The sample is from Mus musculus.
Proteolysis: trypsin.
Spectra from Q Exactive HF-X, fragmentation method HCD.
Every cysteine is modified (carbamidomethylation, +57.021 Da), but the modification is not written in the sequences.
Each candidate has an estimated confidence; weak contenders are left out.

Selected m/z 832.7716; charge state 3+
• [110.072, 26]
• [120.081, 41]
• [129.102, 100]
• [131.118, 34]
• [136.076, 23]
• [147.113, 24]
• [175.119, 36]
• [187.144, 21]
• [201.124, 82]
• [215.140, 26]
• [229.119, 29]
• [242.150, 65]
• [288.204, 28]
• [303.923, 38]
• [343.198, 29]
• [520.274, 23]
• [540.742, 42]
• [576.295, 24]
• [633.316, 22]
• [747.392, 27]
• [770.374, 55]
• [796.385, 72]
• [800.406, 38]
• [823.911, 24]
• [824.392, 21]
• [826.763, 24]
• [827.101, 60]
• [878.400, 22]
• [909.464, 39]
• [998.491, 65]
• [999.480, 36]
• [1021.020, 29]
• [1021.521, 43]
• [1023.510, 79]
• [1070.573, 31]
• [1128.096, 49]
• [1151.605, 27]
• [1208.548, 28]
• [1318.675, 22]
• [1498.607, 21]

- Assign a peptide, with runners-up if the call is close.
    LQTLKEELDFQKNIYSEELR [near certain]

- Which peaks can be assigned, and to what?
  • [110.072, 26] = ?
• [120.081, 41] = imm F
• [129.102, 100] = ?
• [131.118, 34] = ?
• [136.076, 23] = imm Y
• [147.113, 24] = ?
• [175.119, 36] = y(1)
• [187.144, 21] = internal TL-CO
• [201.124, 82] = internal LD-CO
• [215.140, 26] = internal TL
• [229.119, 29] = internal LD
• [242.150, 65] = b(2)
• [288.204, 28] = y(2)
• [303.923, 38] = ?
• [343.198, 29] = b(3)
• [520.274, 23] = ?
• [540.742, 42] = ?
• [576.295, 24] = ?
• [633.316, 22] = y(5)
• [747.392, 27] = ?
• [770.374, 55] = ?
• [796.385, 72] = y(6)
• [800.406, 38] = ?
• [823.911, 24] = ?
• [824.392, 21] = ?
• [826.763, 24] = parent-H2O 3+
• [827.101, 60] = parent-NH3 3+
• [878.400, 22] = ?
• [909.464, 39] = y(7)
• [998.491, 65] = ?
• [999.480, 36] = ?
• [1021.020, 29] = y(16) 2+
• [1021.521, 43] = y(16) 2+ isotope
• [1023.510, 79] = y(8)
• [1070.573, 31] = b(9)
• [1128.096, 49] = ?
• [1151.605, 27] = y(9)
• [1208.548, 28] = ?
• [1318.675, 22] = ?
• [1498.607, 21] = ?

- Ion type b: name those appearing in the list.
  b2, b3 and b9.

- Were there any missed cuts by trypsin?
  The enzyme failed to cut after K5 and K12, giving a count of 2.

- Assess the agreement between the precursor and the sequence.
  Compared with the calculated m/z (832.7709), the error amounts to +0.9 ppm.

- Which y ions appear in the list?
  y1, y2, y5, y6, y7, y8, y9 and y16.